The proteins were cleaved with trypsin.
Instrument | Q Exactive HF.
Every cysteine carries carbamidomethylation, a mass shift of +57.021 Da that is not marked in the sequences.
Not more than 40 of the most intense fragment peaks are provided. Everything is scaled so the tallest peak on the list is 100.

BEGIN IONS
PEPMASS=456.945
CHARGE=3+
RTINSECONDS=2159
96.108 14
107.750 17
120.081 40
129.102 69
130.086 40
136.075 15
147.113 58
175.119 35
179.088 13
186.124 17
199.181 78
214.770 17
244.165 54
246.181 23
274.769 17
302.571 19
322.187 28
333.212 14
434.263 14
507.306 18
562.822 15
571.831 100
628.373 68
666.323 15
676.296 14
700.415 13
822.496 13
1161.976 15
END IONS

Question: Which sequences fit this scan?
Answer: LLERPNVLTSVK
Est. probability: 99%

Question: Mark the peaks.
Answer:
571.831,y10 2+
199.181,a2
129.102,y1-H2O
628.373,y11 2+
147.113,y1
130.086,y1-NH3
246.181,y2
507.306,y9 2+
562.822,y10-H2O 2+
333.212,y3
434.263,y4
822.496,b7

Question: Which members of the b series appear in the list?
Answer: b7.